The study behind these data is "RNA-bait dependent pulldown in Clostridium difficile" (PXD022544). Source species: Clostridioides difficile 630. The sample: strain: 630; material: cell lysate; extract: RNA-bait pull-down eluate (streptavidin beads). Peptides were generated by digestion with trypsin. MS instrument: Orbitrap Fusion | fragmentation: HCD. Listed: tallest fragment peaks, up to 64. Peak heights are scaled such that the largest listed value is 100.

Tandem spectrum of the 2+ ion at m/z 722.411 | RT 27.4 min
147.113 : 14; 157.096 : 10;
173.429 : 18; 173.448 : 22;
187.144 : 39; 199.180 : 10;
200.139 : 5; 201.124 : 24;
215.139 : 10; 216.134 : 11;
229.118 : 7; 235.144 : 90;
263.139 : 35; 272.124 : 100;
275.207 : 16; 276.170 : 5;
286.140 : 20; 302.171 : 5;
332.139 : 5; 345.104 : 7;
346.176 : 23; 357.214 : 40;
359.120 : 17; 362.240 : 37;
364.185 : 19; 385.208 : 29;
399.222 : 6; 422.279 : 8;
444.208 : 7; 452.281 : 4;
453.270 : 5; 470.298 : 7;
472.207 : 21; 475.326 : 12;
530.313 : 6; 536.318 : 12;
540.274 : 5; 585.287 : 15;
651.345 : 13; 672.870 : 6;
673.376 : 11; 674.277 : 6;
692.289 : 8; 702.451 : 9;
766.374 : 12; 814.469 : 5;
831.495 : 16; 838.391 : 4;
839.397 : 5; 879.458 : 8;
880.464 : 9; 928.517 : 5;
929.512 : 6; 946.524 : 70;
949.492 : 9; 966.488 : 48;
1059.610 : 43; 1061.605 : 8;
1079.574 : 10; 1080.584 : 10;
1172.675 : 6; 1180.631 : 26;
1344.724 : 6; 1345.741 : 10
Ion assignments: {"147.113": "y1", "275.207": "y2", "362.240": "y3", "475.326": "y4", "702.451": "y6", "831.495": "y7", "946.524": "y8", "1059.610": "y9", "530.313": "y9^2+", "1172.675": "y10", "1344.724": "y12", "672.870": "y12^2+", "157.096": "b2", "272.124": "b3", "385.208": "b4", "814.469": "y7-17", "928.517": "y8-18", "929.512": "y8-17", "838.391": "b8-18", "357.214": "a4", "286.140": "internal GDL", "359.120": "internal DEN", "399.222": "internal GDLI", "472.207": "internal IDEN"}
Proposed peptide: VGDLIDENLISKK, fairly confident, 90%
Share of listed intensity explained: 46% | Cleavages seen: 11 of 12 | Taxon: Clostridioides difficile | Measured neutral mass: 1442.807 Da